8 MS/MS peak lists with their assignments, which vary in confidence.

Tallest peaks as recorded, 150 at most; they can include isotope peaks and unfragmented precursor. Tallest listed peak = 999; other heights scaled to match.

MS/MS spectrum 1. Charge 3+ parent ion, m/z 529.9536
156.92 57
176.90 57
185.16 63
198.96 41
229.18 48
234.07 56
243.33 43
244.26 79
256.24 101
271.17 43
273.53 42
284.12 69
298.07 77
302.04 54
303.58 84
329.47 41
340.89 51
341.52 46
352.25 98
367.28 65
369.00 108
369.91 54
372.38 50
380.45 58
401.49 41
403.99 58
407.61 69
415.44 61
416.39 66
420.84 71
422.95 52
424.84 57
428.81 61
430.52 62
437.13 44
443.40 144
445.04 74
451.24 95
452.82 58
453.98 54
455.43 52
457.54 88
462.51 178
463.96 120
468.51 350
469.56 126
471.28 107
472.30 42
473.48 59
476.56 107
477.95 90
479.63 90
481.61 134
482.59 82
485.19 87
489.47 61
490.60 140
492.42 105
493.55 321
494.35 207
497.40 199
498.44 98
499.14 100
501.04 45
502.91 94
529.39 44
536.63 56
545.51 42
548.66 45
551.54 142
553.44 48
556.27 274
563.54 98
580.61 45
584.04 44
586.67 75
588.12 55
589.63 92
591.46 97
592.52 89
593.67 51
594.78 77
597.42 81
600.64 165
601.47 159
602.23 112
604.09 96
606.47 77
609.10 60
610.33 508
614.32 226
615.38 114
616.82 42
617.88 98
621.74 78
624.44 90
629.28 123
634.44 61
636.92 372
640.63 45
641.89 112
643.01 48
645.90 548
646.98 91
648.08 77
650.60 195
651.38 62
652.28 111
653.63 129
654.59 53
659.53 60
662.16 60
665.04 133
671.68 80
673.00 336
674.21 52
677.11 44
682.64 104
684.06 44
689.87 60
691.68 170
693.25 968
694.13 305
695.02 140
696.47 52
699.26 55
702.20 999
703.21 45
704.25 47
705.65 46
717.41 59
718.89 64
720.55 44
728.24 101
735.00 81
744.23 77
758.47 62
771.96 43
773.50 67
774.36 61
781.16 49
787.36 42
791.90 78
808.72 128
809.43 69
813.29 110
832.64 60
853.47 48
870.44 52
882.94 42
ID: ALLAGKDSETGE[Methyl]NIR (fair); or ALLAGKDSETGENIR[Methyl] (speculative)
The peaks do not settle the modification site.
Assigned peaks, taking the likeliest candidate: b2 (185.16), b9(2+) (443.40), b10(2+) (493.55), y11(2+) (610.33), y12-18(2+) (636.92), y12(2+) (645.90), y13(2+) (702.20)

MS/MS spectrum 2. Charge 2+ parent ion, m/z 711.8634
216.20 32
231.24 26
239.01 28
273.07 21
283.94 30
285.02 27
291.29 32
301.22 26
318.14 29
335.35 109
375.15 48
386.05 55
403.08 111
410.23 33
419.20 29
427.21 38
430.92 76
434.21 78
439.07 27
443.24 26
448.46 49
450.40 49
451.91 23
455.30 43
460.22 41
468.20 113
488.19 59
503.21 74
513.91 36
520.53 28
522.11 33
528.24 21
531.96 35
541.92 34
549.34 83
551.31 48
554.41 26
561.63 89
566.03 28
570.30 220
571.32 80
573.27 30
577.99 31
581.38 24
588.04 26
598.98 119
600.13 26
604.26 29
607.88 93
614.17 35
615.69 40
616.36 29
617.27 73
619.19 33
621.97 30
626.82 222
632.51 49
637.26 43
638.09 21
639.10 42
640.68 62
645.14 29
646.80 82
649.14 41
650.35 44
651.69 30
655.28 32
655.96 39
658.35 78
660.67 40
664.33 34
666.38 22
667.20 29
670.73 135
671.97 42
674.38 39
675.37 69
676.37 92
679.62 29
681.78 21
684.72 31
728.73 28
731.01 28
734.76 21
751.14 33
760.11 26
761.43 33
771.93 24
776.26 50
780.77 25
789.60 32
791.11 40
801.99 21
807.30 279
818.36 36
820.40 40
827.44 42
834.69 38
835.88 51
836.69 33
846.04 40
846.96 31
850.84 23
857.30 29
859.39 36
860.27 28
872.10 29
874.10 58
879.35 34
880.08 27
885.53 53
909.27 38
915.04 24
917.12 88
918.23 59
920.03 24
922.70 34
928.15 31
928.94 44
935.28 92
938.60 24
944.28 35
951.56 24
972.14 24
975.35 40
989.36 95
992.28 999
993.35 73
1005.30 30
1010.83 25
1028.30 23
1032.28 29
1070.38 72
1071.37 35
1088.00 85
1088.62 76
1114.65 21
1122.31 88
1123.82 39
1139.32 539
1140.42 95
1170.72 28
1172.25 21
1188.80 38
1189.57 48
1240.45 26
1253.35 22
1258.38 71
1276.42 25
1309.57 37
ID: IGIFGQDE[Methyl]DVTSK (good)
Elemental formula: C62H99N15O23 | Backbone bonds with an ion: 10 of 12
Assigned peaks: y3 (335.35), a4 (403.08), y4 (434.21), y8(2+) (468.20), b5 (488.19), y5 (549.34), y10(2+) (570.30), b6 (616.36), y11(2+) (626.82), y7 (807.30), b8-17 (857.30), y8 (935.28), b9 (989.36), y9 (992.28), y9 13C (993.35), y10-17 (1122.31), y10 (1139.32), y10 13C (1140.42), b11 (1189.57), y12 (1309.57)

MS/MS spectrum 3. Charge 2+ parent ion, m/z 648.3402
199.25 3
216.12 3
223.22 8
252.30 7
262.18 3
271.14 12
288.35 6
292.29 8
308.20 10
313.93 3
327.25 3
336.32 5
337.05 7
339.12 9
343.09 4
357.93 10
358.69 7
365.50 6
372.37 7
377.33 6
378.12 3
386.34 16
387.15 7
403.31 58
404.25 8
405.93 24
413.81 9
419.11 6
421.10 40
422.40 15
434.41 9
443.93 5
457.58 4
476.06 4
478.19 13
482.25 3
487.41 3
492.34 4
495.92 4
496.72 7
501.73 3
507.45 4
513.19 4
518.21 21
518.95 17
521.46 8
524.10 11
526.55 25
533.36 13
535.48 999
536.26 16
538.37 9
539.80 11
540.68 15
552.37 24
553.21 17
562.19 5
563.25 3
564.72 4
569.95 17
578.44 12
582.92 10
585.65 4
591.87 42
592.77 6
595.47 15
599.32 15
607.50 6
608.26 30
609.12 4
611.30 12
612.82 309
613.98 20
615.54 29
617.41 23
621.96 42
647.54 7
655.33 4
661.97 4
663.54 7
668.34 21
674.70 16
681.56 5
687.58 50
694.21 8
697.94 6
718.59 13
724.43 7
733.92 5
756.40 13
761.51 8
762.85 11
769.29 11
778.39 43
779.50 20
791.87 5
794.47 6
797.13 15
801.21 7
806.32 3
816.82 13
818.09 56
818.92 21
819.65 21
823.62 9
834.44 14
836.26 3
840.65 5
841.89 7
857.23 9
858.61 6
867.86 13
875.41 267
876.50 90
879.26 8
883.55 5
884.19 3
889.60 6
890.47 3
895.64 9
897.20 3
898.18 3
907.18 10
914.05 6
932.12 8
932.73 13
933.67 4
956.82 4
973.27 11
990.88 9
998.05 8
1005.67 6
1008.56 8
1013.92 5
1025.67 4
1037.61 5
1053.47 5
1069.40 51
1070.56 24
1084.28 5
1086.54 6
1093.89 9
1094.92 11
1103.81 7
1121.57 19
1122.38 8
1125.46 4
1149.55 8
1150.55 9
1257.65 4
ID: no confident match

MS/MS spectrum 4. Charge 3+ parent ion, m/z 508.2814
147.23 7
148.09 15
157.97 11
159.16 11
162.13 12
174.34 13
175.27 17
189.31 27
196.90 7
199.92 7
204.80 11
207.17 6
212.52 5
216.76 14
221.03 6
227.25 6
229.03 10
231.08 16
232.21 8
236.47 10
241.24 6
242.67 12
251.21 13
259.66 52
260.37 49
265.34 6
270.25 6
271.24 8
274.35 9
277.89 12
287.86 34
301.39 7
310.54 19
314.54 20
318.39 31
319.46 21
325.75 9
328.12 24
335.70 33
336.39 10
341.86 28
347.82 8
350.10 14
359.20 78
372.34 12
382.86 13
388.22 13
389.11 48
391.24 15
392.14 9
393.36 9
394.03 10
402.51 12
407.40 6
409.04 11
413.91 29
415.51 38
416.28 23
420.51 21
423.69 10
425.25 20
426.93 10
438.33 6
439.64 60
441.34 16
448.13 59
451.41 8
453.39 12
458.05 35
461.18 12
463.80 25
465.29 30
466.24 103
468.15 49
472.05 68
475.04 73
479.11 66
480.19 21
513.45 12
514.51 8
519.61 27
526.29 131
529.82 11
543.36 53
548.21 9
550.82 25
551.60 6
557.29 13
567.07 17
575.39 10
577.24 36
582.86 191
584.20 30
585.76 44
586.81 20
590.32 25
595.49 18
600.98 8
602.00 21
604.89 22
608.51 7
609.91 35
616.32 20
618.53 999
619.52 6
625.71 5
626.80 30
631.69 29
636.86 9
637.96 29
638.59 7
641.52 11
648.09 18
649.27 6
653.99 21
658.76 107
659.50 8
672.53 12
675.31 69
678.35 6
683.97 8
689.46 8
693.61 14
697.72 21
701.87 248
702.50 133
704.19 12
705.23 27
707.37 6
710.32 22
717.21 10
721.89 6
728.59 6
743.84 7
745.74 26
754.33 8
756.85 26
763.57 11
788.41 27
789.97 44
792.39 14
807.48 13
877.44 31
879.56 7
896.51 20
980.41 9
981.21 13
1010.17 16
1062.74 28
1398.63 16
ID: C[Propionamide]LALATHDNPLKR (fair)
Assigned peaks: b3 (359.20), y9(2+) (526.29), b5 (543.36), y10(2+) (582.86), y11(2+) (618.53)

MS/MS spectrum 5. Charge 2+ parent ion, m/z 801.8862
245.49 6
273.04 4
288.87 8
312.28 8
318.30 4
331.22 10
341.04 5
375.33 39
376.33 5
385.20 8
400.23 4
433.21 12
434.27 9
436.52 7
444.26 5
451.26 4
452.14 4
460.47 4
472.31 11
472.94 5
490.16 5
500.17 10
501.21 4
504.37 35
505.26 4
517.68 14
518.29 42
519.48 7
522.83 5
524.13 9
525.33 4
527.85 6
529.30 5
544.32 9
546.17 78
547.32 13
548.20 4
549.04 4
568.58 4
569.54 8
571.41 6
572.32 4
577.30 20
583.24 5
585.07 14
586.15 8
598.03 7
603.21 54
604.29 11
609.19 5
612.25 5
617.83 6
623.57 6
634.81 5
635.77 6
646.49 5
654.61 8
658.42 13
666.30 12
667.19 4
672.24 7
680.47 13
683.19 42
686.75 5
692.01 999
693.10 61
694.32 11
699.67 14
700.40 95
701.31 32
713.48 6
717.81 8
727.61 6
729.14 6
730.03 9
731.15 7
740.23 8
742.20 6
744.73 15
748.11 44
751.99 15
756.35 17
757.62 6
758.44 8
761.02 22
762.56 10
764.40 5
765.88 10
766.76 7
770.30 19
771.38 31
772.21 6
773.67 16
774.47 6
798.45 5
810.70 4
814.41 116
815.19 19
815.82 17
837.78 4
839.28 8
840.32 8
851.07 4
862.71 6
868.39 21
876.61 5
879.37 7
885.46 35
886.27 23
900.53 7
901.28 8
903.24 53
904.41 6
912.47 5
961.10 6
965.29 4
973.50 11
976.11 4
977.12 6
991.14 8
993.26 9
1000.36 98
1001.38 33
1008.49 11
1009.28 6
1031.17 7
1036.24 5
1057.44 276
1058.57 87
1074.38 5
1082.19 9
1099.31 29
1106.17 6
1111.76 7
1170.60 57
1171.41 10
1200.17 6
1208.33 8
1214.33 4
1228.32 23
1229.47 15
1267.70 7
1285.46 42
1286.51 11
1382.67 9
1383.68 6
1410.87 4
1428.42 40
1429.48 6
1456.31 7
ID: GYPDIGWNPVEGE[Methyl]R (good)
Elemental formula: C72H103N19O23 | Backbone bonds with an ion: 8 of 13
Assigned peaks: y3 (375.33), y3 13C (376.33), y4 (504.37), y4 13C (505.26), a5 (518.29), b5 (546.17), b5 13C (547.32), y12(2+) (692.01), y6 (700.40), y6 13C (701.31), b7-18 (771.38), b7-18 13C (772.21), y7 (814.41), b8-18 (885.46), b8 (903.24), b8 13C (904.41), y8 or b9 (1000.36), y9 (1057.44), y9 13C (1058.57), b10 (1099.31), y10 (1170.60), y10 13C (1171.41), b11 (1228.32), b11 13C (1229.47), b13 (1428.42), b13 13C (1429.48)

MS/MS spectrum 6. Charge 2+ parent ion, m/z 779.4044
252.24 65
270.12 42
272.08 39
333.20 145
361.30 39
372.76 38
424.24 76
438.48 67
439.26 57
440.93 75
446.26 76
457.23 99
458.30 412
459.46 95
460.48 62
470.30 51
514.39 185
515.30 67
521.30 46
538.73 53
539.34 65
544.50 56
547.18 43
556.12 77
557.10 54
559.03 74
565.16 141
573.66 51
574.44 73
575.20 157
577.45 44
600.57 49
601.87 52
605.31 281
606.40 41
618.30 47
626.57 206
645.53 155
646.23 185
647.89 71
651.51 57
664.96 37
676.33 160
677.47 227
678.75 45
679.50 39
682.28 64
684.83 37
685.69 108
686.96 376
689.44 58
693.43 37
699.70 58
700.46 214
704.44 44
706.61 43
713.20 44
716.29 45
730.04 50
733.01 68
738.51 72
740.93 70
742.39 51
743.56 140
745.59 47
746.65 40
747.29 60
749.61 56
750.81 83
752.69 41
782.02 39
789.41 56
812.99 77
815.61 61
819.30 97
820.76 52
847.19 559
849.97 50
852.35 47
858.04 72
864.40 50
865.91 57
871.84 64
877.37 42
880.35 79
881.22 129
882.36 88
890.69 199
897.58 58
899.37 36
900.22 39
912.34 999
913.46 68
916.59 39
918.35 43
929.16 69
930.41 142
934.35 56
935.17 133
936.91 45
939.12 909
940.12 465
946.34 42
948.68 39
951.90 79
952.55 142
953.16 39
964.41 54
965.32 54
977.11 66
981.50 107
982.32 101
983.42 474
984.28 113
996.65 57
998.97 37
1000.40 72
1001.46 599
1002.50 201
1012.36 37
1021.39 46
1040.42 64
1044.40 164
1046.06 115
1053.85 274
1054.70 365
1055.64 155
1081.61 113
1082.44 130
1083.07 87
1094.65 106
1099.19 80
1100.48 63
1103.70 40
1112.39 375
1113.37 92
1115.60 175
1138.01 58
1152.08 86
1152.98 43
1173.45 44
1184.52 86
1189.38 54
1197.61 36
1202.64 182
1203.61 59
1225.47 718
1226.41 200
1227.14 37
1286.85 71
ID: [Carbamidomethyl]-FKLEAPDADELPR (fair)
Assigned peaks: y2 (272.08), b2 (333.20), b3 (446.26), b4 (575.20), a5 (618.30), b5 (646.23), y12(2+) (677.47), y6-18 (682.28), y8 (912.34), y8 13C (913.46), y9 (983.42), y9 13C (984.28), b9 (1044.40), y10 (1112.39), y10 13C (1113.37), b10 (1173.45), y11 (1225.47), y11 13C (1226.41)

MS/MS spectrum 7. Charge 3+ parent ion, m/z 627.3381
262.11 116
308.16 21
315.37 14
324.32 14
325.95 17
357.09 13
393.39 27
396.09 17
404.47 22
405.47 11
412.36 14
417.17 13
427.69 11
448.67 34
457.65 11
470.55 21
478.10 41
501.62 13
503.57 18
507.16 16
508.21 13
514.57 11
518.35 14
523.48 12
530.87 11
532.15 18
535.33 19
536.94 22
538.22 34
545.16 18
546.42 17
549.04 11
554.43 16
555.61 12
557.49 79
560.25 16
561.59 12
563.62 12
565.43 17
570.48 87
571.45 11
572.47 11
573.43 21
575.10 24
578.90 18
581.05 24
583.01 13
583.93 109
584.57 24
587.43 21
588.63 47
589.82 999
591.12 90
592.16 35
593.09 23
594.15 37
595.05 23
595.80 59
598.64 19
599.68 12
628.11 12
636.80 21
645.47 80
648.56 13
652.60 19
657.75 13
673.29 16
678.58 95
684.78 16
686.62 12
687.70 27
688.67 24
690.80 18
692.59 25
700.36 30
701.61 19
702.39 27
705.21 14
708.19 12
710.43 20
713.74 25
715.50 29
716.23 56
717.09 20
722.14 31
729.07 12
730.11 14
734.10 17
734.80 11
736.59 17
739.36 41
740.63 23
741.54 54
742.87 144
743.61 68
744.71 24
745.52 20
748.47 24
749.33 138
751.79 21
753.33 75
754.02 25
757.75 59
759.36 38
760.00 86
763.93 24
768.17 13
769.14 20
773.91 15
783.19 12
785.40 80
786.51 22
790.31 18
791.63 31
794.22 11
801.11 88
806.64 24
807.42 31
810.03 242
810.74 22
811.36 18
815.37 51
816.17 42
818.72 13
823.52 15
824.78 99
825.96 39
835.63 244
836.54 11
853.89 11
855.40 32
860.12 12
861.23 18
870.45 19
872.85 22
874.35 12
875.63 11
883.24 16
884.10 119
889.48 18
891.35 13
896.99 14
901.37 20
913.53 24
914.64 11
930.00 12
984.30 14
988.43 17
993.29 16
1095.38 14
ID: IPGKETDLLQH[Carbamidomethyl]LSESR (fair)
Assigned peaks: y2 (262.11), y4 (478.10), y9(2+) (570.48), y15(3+) (589.82), y5 (591.12), y5 13C (592.16), y11(2+) (678.58), y12(2+) (742.87), y6 (785.40), y6 13C (786.51), b14-18(2+) (801.11), b14(2+) (810.03), y14(2+) (835.63), y15(2+) (884.10), y7 (913.53), y7 13C (914.64)

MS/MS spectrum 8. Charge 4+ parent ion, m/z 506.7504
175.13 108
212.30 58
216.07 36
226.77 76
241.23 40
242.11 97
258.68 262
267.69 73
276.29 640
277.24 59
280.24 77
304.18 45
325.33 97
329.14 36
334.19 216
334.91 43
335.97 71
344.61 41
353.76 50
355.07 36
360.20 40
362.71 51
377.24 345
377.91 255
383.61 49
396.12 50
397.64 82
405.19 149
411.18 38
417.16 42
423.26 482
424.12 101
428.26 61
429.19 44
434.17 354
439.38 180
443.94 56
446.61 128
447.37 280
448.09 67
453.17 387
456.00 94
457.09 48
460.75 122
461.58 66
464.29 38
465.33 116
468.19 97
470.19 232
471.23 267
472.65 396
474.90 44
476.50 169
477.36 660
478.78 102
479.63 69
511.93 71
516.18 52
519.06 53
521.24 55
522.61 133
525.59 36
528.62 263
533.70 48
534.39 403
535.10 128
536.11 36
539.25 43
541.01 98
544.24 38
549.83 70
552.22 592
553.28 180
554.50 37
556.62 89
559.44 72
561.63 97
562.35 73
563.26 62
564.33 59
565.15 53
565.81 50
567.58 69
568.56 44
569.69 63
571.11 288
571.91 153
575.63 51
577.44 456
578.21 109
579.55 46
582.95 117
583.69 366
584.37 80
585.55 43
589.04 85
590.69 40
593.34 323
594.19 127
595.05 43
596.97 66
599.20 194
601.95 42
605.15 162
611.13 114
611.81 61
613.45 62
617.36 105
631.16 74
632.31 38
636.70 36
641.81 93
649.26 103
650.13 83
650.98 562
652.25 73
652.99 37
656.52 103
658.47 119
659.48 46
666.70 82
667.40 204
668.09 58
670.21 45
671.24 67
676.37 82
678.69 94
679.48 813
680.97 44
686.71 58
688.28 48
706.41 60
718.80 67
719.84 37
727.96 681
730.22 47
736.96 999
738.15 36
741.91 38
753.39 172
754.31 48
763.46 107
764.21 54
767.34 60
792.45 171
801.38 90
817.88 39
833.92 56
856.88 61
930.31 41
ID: IKVEKPVVEM[Dioxidation]DGDEM[Oxidation]TR (good)
Elemental formula: C83H142N22O32S2 | Backbone bonds with an ion: 9 of 16
Assigned peaks: y1 (175.13), b2 (242.11), y2 (276.29), y3-18 (405.19), y3 (423.26), y3 13C (424.12), b8(2+) (447.37), y4 (552.22), y4 13C (553.28), b15(3+) (583.69), b10(2+) (593.34), y5-18 (649.26), b11(2+) (650.98), y5 (667.40), b12(2+) (679.48), b13-18(2+) (727.96), b13(2+) (736.96), b14(2+) (801.38)

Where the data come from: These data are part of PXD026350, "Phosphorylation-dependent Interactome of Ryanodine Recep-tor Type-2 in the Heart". Sample origin: Mus musculus. Recorded for this sample: material: heart ventricle lysate. For digestion, trypsin was used. Spectra from LTQ Orbitrap Discovery, fragmentation method CID. Fragment m/z values are accurate only to about 0.5.